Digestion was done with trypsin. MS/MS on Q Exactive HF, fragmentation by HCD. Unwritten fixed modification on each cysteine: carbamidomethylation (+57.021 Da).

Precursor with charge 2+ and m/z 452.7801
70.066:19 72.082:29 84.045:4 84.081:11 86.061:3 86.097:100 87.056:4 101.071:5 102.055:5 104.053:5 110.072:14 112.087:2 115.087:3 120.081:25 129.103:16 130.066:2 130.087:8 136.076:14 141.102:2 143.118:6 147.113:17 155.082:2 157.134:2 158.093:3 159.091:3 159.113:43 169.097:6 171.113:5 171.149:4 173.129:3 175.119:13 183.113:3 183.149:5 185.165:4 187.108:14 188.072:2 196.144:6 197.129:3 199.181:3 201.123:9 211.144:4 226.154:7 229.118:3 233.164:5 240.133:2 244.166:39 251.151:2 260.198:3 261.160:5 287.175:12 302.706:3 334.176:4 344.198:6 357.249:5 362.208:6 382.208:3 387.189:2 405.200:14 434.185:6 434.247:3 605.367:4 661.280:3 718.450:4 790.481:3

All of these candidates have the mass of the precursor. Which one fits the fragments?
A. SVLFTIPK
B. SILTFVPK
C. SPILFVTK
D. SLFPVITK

A - SVLFTIPK.

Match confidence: 0.98
Peaks accounted for: 86.097 [Imm-L/I], 159.113 [a2], 244.166 [y2], 72.082 [Imm-V], 120.081 [Imm-F], 70.066 [Imm-P], 147.113 [y1], 129.103 [y1-H2O], 187.108 [b2], 84.081 [Imm-K-NH3], 130.087 [y1-NH3], 226.154 [y2-H2O], 362.208 [int(LFT)], 344.198 [int(LFT-H2O)], 169.097 [b2-H2O], 233.164 [int(LF-CO)], 261.160 [int(LF)], 357.249 [y3], 183.149 [int(IP-CO)], 605.367 [y5], 718.450 [y6], 211.144 [int(IP)]